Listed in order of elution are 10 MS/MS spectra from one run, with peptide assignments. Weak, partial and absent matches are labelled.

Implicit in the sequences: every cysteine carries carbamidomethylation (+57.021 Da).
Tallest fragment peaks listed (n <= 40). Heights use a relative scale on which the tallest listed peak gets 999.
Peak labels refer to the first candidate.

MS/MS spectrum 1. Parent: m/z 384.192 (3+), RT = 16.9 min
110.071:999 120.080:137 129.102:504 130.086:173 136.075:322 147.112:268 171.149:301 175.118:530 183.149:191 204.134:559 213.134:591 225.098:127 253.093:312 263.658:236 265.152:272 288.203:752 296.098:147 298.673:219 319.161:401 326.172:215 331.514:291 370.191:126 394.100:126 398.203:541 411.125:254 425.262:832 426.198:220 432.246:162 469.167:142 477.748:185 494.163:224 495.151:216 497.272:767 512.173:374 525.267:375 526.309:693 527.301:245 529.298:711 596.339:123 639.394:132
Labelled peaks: 175.118 is y1, 288.203 is y2, 425.262 is y3, 213.134 is y3²⁺, 526.309 is y4, 263.658 is y4²⁺, 639.394 is y5, 331.514 is y8³⁺, 296.098 is b2, 411.125 is b3, 512.173 is b4, 494.163 is b4-H2O, 225.098 is int(HD-CO), 253.093 is int(HD), 110.071 is immonium H
Interpretation: [Carbamyl]-DHDTLTHLR, 0.80

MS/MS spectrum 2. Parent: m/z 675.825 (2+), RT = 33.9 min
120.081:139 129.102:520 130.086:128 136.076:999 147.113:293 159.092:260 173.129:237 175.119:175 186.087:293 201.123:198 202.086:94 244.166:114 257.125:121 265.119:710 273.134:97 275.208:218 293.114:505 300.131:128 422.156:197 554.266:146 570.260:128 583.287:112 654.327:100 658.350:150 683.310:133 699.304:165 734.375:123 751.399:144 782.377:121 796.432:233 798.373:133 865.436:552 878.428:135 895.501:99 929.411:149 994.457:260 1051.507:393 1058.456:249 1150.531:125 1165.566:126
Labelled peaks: 147.113 is y1, 275.208 is y2, 751.399 is y6, 865.436 is y7, 1165.566 is y9, 583.287 is y9²⁺, 186.087 is b2, 300.131 is b3, 129.102 is y1-H2O, 130.086 is y1-NH3, 734.375 is y6-NH3, 120.081 is immonium F, 159.092 is immonium W
Interpretation: [Carbamyl]-AANWNDDFVKK, 0.75

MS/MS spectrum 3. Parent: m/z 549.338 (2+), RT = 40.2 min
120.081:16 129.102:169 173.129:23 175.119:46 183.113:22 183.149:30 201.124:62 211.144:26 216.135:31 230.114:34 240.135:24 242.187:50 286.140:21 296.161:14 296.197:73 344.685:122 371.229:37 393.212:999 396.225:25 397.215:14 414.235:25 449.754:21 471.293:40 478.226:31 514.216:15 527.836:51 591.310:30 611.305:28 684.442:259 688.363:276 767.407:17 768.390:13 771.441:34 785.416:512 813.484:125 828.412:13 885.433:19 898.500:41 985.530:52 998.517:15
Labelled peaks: 175.119 is y1, 684.442 is y6, 813.484 is y7, 471.293 is y8²⁺, 414.235 is b3, 396.225 is b3-H2O, 129.102 is a1
Interpretation: [Carbamyl]-LKEPSVLLR, 0.85
PTMs: carbamylation on the N-terminus

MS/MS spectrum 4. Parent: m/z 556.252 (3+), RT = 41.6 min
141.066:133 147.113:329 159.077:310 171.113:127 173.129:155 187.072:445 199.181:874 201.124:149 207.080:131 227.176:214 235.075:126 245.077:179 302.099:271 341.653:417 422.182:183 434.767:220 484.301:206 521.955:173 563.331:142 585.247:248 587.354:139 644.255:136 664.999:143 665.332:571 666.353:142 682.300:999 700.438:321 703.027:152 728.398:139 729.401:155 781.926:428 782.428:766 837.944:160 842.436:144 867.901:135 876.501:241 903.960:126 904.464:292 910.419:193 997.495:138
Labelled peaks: 422.182 is y3, 585.247 is y4, 682.300 is y5, 341.653 is y5²⁺, 910.419 is y7, 187.072 is b2, 644.255 is b7, 159.077 is a2
Interpretation: DAAEEAGIDLPYSCR, 0.45; else DAAEEAGLDLPYSCR, 0.45
Leucine and isoleucine cannot be told apart here.

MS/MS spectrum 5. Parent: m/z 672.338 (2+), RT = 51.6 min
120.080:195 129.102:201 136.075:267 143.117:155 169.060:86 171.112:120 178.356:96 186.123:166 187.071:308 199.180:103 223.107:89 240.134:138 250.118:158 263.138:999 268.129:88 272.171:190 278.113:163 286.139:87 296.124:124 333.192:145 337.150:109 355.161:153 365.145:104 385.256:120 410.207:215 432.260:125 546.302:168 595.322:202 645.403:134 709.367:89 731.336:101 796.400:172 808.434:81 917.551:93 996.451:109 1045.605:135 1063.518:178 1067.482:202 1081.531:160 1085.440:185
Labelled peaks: 263.138 is y2, 410.207 is y3, 595.322 is y5, 808.434 is y7, 187.071 is b2, 286.139 is b3, 1081.531 is b10, 169.060 is b2-H2O, 268.129 is b3-H2O, 355.161 is b4-H2O, 731.336 is b7-H2O, 1063.518 is b10-H2O, 186.123 is int(GK), 250.118 is int(YN-CO), 278.113 is int(YN), 333.192 is int(GKF), 365.145 is int(SYN), 432.260 is int(VGKF), 120.080 is immonium F, 136.075 is immonium Y
Interpretation: EGVSYNVGKFPF, 0.99
PTMs: none

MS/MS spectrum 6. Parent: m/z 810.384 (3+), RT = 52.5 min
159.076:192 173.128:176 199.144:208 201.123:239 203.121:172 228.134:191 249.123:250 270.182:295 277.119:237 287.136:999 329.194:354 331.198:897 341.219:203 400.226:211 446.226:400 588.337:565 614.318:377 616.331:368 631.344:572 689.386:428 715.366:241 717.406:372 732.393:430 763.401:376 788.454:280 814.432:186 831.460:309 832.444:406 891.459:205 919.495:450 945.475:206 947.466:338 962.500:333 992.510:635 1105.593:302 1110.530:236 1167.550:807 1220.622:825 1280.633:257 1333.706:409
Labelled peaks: 631.344 is y5, 732.393 is y6, 831.460 is y7, 962.500 is y8, 277.119 is b2, 614.318 is y5-NH3, 715.366 is y6-NH3, 814.432 is y7-NH3, 945.475 is y8-NH3, 249.123 is a2
Interpretation: FEDNFDATSNLNVMVTPTDKK[Carbamyl], 0.20; else FEDNFDATSNLNVMVTPTDK[Carbamyl]K, 0.20
The doubt is over which residue is modified.

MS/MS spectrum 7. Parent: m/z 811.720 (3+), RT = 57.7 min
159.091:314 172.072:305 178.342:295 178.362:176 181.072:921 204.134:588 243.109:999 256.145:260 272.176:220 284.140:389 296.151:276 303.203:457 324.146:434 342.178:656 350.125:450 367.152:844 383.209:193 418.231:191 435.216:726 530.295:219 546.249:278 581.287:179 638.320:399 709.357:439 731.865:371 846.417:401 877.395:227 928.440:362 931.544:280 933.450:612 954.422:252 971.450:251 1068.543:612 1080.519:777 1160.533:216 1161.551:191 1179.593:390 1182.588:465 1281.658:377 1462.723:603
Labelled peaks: 204.134 is y2, 303.203 is y3, 418.231 is y4, 638.320 is y6, 709.357 is y7, 846.417 is y8, 933.450 is y9, 1080.519 is y10, 1179.593 is y11, 1462.723 is y13, 731.865 is y13²⁺, 181.072 is b1, 367.152 is b2, 581.287 is b4, 971.450 is b7, 954.422 is b7-NH3, 256.145 is int(PW-CO), 284.140 is int(PW), 383.209 is int(PWV), 159.091 is immonium W
Interpretation: [Carbamyl]-HWITFNEPWVFSHAGYDVGK, 0.60

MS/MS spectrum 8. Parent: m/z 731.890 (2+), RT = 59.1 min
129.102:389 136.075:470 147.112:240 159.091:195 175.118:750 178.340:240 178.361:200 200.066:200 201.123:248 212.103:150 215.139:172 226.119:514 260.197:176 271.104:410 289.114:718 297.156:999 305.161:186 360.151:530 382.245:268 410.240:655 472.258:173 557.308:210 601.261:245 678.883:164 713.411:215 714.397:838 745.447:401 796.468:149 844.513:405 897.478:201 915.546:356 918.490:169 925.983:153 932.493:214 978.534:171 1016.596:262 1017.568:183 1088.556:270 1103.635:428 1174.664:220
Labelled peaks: 147.112 is y1, 260.197 is y2, 745.447 is y7, 844.513 is y8, 915.546 is y9, 1016.596 is y10, 1103.635 is y11, 1174.664 is y12, 289.114 is b3, 360.151 is b4, 129.102 is y1-H2O, 200.066 is b2-H2O, 271.104 is b3-H2O, 601.261 is b7-H2O
Interpretation: [Carbamyl]-SSAASTAVSIVDAIK, 0.90
PTMs: carbamylation on the N-terminus

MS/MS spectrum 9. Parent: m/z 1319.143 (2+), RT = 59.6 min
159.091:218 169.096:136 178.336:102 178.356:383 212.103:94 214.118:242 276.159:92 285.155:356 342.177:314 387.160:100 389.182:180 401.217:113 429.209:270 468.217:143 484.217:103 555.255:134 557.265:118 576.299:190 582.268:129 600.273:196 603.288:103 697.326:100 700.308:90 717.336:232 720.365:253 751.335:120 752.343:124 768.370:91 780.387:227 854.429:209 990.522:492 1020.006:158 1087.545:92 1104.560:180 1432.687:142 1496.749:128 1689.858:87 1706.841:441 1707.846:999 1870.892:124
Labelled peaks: 276.159 is y2, 576.299 is y5, 780.387 is y7, 990.522 is y9, 1104.560 is y10, 1706.841 is y16, 214.118 is b2, 285.155 is b3, 342.177 is b4, 429.209 is b5, 600.273 is b7, 697.326 is b8, 768.370 is b9, 1087.545 is y10-NH3, 468.217 is b6-H2O, 582.268 is b7-H2O, 751.335 is b9-NH3, 401.217 is a5, 169.096 is int(PA), 212.103 is int(NP), 389.182 is int(AYPG), 603.288 is int(PFFNP)
Interpretation: [Carbamyl]-GLAGSGNPAYPGGPFFNPLGFGKDEK, 0.90
PTMs: carbamylation on the N-terminus | Source protein: Photosystem I chlorophyll a/b-binding protein 3-1, chloroplastic (LHCA3, Q9SY97) | Species: Arabidopsis thaliana

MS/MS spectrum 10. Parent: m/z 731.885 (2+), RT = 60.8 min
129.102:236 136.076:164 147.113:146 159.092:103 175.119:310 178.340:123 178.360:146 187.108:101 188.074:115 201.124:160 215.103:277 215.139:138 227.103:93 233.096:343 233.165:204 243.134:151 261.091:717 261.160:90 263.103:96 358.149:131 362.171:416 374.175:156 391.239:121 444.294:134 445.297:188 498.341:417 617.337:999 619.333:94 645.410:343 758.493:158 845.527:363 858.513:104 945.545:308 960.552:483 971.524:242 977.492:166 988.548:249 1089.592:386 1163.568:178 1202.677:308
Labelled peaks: 175.119 is y1, 498.341 is y4, 645.410 is y5, 758.493 is y6, 845.527 is y7, 960.552 is y8, 1089.592 is y9, 1202.677 is y10, 261.091 is b2, 374.175 is b3, 233.096 is a2, 201.124 is int(SL), 215.139 is int(EL-CO), 233.165 is int(LF-CO), 243.134 is int(EL), 261.160 is int(LF)
Interpretation: MELEDSLFPLLR, 0.99
PTMs: none

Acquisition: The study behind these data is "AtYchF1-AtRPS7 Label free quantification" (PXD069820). The material is from Arabidopsis thaliana. Conditions of this sample: material: whole seedlings; time: 11 days old. Protease used: trypsin. Fragmentation: HCD; instrument: Orbitrap Fusion Lumos.